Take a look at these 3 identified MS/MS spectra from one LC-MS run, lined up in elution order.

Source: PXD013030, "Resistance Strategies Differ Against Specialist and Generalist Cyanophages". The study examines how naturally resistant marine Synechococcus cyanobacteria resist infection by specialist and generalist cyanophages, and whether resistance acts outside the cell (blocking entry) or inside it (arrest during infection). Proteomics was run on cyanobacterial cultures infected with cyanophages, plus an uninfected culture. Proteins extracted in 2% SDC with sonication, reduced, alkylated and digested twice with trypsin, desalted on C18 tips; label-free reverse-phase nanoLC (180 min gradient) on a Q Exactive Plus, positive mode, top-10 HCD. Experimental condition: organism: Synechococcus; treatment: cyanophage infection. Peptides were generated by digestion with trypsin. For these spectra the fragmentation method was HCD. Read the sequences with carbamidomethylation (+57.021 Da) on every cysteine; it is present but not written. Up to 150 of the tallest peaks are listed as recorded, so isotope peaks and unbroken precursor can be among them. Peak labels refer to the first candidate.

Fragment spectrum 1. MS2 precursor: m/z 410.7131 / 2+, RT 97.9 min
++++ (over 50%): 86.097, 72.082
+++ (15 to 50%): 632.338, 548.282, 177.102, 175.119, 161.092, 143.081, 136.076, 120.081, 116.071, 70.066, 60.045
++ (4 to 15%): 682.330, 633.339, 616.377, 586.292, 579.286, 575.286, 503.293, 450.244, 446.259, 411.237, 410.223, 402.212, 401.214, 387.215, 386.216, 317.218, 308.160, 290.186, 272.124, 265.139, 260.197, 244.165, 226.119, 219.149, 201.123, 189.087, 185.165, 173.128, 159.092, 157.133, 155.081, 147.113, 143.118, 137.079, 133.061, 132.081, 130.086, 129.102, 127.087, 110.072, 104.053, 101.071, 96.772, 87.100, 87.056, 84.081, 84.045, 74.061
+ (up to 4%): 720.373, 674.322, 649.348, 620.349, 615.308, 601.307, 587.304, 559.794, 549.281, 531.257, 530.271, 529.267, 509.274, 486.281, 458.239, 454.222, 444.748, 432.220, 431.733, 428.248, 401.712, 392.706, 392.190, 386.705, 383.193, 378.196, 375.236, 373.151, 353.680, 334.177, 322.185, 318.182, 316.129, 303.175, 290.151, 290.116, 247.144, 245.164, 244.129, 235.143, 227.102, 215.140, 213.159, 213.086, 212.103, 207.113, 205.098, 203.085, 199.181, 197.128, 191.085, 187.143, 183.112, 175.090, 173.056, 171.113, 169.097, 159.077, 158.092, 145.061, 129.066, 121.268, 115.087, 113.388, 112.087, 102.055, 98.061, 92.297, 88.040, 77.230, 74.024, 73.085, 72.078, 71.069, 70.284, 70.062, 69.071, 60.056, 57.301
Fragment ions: y1 +K 147.113 | y2 +I 260.197 | y3 +G 317.218 | y4 +E 446.259 | y5 +W 632.338 | b2 +ST 189.087 | y1-H2O 129.102 | y1-NH3 130.086 | y4-H2O 428.248 | y5-NH3 615.308 | y5-NH3++ 308.160 | a1 60.045 | a2 161.092 | int WEG 373.151 | imm(T) 74.061 | imm(E-H2O) 84.045 | imm(K-NH3) 84.081 | imm(L/I) 86.097 | imm(E) 102.055 | imm(W) 159.092 | imm(L/I) isotope 87.100 | y5 isotope 633.339
First choice: STWEGIK
Assignment confidence: 85%
Elemental formula: C37H57N9O12
Cleavages seen: 5 of 6
Observed mass: 819.412 Da
Residues the ladder does not order: S1-T2

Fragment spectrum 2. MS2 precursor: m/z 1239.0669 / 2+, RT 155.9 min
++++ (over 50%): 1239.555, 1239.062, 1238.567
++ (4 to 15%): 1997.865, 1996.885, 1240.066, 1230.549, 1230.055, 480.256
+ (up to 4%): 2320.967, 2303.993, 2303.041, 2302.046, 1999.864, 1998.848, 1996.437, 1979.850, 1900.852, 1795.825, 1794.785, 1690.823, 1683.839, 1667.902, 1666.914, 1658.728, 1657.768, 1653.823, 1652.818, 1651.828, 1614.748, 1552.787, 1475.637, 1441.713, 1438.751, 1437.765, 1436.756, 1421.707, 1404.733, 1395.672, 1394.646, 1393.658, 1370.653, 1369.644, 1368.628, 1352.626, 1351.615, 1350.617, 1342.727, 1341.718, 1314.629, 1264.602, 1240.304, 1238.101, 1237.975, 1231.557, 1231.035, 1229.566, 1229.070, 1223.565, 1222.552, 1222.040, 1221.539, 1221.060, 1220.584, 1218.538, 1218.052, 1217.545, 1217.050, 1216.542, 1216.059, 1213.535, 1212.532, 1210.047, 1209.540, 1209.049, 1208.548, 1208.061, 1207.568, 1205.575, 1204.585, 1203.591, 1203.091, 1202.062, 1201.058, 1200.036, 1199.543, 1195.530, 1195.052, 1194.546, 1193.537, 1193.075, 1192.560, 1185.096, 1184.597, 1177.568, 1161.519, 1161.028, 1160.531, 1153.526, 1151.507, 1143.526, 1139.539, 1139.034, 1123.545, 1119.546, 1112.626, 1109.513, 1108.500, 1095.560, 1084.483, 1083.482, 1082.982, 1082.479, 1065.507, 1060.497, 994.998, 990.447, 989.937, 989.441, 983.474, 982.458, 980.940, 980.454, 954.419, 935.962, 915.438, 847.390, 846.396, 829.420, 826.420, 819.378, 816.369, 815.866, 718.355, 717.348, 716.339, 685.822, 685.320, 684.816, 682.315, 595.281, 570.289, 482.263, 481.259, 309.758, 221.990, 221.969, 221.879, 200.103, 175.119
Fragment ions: y1 +R 175.119 | y4 +GTF 480.256 | y5 +D 595.281 | y6 +S 682.315 | y7 +H 819.378 | y8 +Y 982.458 | y9 +T 1083.482 | y10 +E 1212.532 | y11 +R 1368.628 | y11++ 684.816 | y13++ +FD 815.866 | y16++ +AFE 989.441 | y18++ +GE 1082.479 | y19++ +L 1139.034 | b2 +AQ 200.103 | b6 570.289 | b8 +FE 846.396 | b10 +FD 1108.500 | b11 +R 1264.602 | b12 +E 1393.658 | b14 +TY 1657.768 | b15 +H 1794.785 | b17 +SD 1996.885 | b20 +GTF 2302.046 | b20++ 1151.507 | y11-H2O 1350.617 | y11-NH3 1351.615 | y16-H2O++ 980.454 | y16-NH3++ 980.940 | b17-NH3 1979.850 | parent-H2O++ 1229.566 | parent-NH3++ 1230.055 | parent++ 1238.567 | y4 isotope 481.259 | y4 2nd isotope 482.263 | y11++ isotope 685.320 | y11++ 2nd isotope 685.822 | y13++ isotope 816.369 | y16++ isotope 989.937 | y16++ 2nd isotope 990.447 | y18++ isotope 1082.982 | y9 isotope 1084.483 | b10 isotope 1109.513 | y19++ isotope 1139.539 | y10 isotope 1213.535 | parent-NH3++ isotope 1230.549 | parent++ isotope 1239.062 | parent++ 2nd isotope 1239.555 | parent++ 3rd isotope 1240.066 | y11-NH3 isotope 1352.626 | b20 isotope 2303.041
First choice: AQLGEAFEFDRETYHSDGTFR via the M+1 peak
Assignment confidence: 99%
Elemental formula: C109H154N30O37
Cleavages seen: 14 of 20
Observed mass: 2476.119 Da (M+1 peak)
Residues the ladder does not order: A1-Q2, G4-E5, F7-E8, F9-D10, G18-F20

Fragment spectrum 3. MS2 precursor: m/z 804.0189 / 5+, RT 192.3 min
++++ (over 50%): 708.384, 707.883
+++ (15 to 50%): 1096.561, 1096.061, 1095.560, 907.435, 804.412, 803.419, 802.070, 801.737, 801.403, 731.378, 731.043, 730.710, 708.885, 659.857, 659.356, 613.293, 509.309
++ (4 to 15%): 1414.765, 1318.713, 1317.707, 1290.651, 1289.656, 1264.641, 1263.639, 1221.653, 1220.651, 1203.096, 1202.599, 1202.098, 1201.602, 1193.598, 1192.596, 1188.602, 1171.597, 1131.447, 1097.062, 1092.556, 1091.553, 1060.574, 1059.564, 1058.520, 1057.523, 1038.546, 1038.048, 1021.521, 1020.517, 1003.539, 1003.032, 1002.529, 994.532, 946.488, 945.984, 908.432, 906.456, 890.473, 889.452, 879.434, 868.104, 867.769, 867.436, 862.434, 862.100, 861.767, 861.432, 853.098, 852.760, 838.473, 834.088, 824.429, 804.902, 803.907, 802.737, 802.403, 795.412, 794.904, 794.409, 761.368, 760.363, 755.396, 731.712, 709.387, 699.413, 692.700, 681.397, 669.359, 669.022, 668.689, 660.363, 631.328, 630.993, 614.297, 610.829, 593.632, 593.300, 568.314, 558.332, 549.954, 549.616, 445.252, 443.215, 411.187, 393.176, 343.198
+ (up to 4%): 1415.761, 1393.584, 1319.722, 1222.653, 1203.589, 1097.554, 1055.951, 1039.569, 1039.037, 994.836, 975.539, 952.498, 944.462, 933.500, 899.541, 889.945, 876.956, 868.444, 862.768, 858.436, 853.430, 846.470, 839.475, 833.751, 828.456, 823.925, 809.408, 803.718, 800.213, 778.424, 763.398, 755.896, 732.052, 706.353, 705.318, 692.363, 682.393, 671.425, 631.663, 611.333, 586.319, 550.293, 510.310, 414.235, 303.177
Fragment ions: y5 509.309 | y8 +SLE 838.473 | y12 1220.651 | y12++ 610.829 | y13 +P 1317.707 | y13++ 659.356 | y14 +P 1414.765 | y14++ 707.883 | b12++ 755.396 | b13++ +H 823.925 | b13+++ 549.616 | b14++ +M 889.452 | b14+++ 593.300 | b15++ +L 945.984 | b15+++ 630.993 | b16++ +I 1002.529 | b16+++ 668.689 | b17++ +A 1038.048 | b17+++ 692.363 | b18++ +D 1095.560 | b18+++ 730.710 | b20++ +PD 1201.602 | b20+++ 801.403 | b21+++ +P 833.751 | b22+++ +T 867.436 | b20-H2O++ 1192.596 | parent-NH3^5 800.213 | int PDPT 411.187 | y5 isotope 510.310 | b13+++ isotope 549.954 | b13+++ 2nd isotope 550.293 | b14+++ isotope 593.632 | y12++ isotope 611.333 | b15+++ isotope 631.328 | b15+++ 2nd isotope 631.663 | y13++ isotope 659.857 | y13++ 2nd isotope 660.363 | b16+++ isotope 669.022 | b16+++ 2nd isotope 669.359 | b17+++ isotope 692.700 | y14++ isotope 708.384 | y14++ 2nd isotope 708.885 | y14++ 3rd isotope 709.387 | b18+++ isotope 731.043 | b18+++ 2nd isotope 731.378 | b18+++ 3rd isotope 731.712 | b12++ isotope 755.896 | b20+++ isotope 801.737 | b20+++ 2nd isotope 802.070 | b20+++ 3rd isotope 802.403 | b13++ isotope 824.429 | b21+++ isotope 834.088 | y8 isotope 839.475 | b22+++ isotope 867.769 | b22+++ 2nd isotope 868.104 | b22+++ 3rd isotope 868.444 | b14++ isotope 889.945 | b15++ isotope 946.488 | b16++ isotope 1003.032 | b16++ 2nd isotope 1003.539 | b17++ isotope 1038.546 | b18++ isotope 1096.061 | b18++ 2nd isotope 1096.561 | b18++ 3rd isotope 1097.062 | b20++ isotope 1202.098 | b20++ 2nd isotope 1202.599 | b20++ 3rd isotope 1203.096 | y12 isotope 1221.653 | y12 2nd isotope 1222.653 | y13 isotope 1318.713 | y13 2nd isotope 1319.722 | y14 isotope 1415.761
First choice: WRDSERPEIVLQHMLIADPDPTPPPEGVSLEPPAPK via the M+2 peak
Assignment confidence: 90%
Elemental formula: C180H281N47O55S
Cleavages seen: 14 of 35
Observed mass: 4015.058 Da (M+2 peak)
Residues the ladder does not order: W1-Q12, P19-D20, P25-V28, S29-E31, P32-K36